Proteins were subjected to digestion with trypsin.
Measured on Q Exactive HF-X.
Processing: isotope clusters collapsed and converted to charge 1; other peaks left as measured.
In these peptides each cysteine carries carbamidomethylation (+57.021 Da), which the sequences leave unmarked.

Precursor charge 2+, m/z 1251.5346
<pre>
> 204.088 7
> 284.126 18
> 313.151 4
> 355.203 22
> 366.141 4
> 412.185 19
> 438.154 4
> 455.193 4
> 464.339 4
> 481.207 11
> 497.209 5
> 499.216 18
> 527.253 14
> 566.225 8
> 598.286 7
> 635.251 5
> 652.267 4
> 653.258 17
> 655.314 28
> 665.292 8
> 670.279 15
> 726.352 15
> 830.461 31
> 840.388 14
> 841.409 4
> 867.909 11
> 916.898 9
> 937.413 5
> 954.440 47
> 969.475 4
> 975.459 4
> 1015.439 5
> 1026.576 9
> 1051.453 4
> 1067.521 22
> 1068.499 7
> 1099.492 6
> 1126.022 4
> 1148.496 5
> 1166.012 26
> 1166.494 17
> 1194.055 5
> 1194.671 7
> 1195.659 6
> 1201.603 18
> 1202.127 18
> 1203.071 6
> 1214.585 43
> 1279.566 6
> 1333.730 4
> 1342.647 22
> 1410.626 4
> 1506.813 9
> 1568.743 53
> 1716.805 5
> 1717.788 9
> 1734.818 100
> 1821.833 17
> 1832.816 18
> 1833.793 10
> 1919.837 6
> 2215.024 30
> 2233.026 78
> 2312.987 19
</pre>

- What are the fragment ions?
    355.203 y3
  527.253 y5
  598.286 y6
  655.314 y7
  726.352 y8
  840.388 y9
  954.440 y10
  1067.521 y11
  1214.585 y12
  1342.647 y13
  1568.743 y15
  1832.816 y17
  916.898 y17++
  1919.837 y18
  1166.012 y22++
  455.193 b5
  670.279 b7
  937.413 y10-NH3
  1734.818 y17-H3PO4
  867.909 y17-H3PO4++
  1821.833 y18-H3PO4
  975.459 y19-H3PO4++
  1015.439 y19-H2O++
  1068.499 y21-H3PO4++
  2233.026 y22-H3PO4
  2312.987 y22-H2O
  438.154 b5-NH3
  566.225 b6-NH3
  652.267 b7-H2O
  653.258 b7-NH3
  284.126 internal PGE
  313.151 internal QSP
  412.185 internal PGEQ
  499.216 internal PGEQS

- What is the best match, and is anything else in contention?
  GNPGEQSPS(+79.97)PEQFINNAGAGDSSR(+6.02) - 99%

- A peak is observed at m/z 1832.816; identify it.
  The identity of the m/z 1832.816 peak is y17: the last 17 residues (PSPEQFINNAGAGDSSR), charge 1+.

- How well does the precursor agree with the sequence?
  Taking 1251.5349 as the calculated m/z, the error equals -0.2 ppm.

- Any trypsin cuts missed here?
  None were missed.